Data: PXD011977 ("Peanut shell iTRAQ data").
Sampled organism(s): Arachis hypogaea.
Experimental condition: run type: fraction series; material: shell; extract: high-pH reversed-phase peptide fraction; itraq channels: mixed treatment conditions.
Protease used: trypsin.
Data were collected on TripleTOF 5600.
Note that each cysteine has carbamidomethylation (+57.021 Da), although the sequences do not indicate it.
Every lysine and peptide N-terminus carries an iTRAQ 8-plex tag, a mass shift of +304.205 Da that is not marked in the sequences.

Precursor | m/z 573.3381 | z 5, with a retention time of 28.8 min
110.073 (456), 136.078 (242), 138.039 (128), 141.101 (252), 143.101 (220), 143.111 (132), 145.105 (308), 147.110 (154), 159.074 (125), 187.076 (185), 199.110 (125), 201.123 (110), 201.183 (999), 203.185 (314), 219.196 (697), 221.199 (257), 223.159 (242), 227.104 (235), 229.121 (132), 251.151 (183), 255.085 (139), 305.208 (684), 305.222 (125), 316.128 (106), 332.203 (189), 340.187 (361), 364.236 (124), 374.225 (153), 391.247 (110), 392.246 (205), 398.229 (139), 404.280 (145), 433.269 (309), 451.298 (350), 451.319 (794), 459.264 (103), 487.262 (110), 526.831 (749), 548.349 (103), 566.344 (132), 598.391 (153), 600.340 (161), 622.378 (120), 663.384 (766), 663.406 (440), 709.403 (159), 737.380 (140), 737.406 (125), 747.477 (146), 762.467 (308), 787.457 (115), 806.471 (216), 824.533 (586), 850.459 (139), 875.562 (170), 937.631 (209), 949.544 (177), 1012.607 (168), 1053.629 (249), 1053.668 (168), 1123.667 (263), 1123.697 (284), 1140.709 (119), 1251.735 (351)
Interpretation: SKLDAQPELFIHIVPDK 0.99
Molecular formula: C111[13C]21H216N31[15N]3O35 | Share of listed intensity explained: 41% | Cleavages seen: 12 of 16 | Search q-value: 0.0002 | Residues the ladder does not order: P7-I11
Explained peaks:
110.073 456 imm. H
136.078 242 n/a
138.039 128 n/a
141.101 252 n/a
143.101 220 n/a
143.111 132 n/a
145.105 308 n/a
147.110 154 n/a
159.074 125 n/a
187.076 185 n/a
199.110 125 n/a
201.123 110 n/a
201.183 999 n/a
203.185 314 n/a
219.196 697 n/a
221.199 257 n/a
223.159 242 n/a
227.104 235 n/a
229.121 132 n/a
251.151 183 n/a
255.085 139 n/a
305.208 684 n/a
305.222 125 n/a
316.128 106 n/a
332.203 189 y3^2
340.187 361 internal PEL
364.236 124 internal IHI
374.225 153 n/a
391.247 110 n/a
392.246 205 b1
398.229 139 n/a
404.280 145 n/a
433.269 309 n/a
451.298 350 n/a
451.319 794 y1
459.264 103 n/a
487.262 110 n/a
526.831 749 b4^2
548.349 103 n/a
566.344 132 y2
598.391 153 n/a
600.340 161 internal PELFI
622.378 120 n/a
663.384 766 b12^3
663.406 440 y3
709.403 159 n/a
737.380 140 n/a
737.406 125 n/a
747.477 146 n/a
762.467 308 y4
787.457 115 b9-17^2
806.471 216 y11^2
824.533 586 b2
850.459 139 n/a
875.562 170 y5
937.631 209 b3
949.544 177 n/a
1012.607 168 y6
1053.629 249 n/a
1053.668 168 n/a
1123.667 263 n/a
1123.697 284 b5
1140.709 119 n/a
1251.735 351 b6